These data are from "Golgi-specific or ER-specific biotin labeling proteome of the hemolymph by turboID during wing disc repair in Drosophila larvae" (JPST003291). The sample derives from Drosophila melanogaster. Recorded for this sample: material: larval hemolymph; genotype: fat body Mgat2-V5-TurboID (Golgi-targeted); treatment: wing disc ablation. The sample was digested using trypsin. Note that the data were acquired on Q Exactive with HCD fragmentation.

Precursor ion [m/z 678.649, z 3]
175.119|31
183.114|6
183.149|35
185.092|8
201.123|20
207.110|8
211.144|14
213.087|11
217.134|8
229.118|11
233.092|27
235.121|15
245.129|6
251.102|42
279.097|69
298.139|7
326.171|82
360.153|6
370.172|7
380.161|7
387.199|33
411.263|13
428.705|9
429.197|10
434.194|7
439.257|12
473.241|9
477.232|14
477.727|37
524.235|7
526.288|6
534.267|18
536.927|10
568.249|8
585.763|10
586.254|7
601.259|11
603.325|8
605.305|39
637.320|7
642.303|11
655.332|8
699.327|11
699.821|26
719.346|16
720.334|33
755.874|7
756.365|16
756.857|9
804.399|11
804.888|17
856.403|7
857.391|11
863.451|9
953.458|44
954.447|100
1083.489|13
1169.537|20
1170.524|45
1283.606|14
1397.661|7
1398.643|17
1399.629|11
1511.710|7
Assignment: YDFPLDISEPHN[Deamidated]AFPDR
Estimated confidence: near certain
Alternatives: -
PTMs: deamidation on N12
Formula: C93H128N22O30
Theoretical neutral mass: 2032.9167 Da
Share of listed intensity explained: 76%
Cleavages seen: 14 of 16
Protein: Larval serum protein 1 gamma chain (Lsp1gamma, P11997)
Taxon: Drosophila melanogaster
Peak identities: y1 (175.119) | int(IS-H2O) (183.114) | int(PL-CO) (183.149) | int(PD-CO) (185.092) | int(IS) (201.123) | int(PL) (211.144) | int(PD) (213.087) | int(FP-CO) (217.134) | int(LD) (229.118) | int(PH) (235.121) | int(FP) (245.129) | a2 (251.102) | b2 (279.097) | int(PLD) (326.171) | int(DFP) (360.153) | y3-NH3 (370.172) | y3 (387.199) | y7(2+) (429.197) | int(PLDI) (439.257) | int(DFPL) (473.241) | y8(2+) (477.727) | int(PLDIS) (526.288) | y4 (534.267) | y14(3+) (536.927) | int(PHN[Deamidated]AF) (568.249) | y10(2+) (585.763) | y5 (605.305) | y11(2+) (642.303) | int(PLDISE) (655.332) | y12(2+) (699.821) | y6 (720.334) | y13(2+) (756.365) | y14(2+) (804.888) | y7 (857.391) | y8 (954.447) | y9 (1083.489) | y10 (1170.524) | y11 (1283.606) | y12 (1398.643) | y13 (1511.710)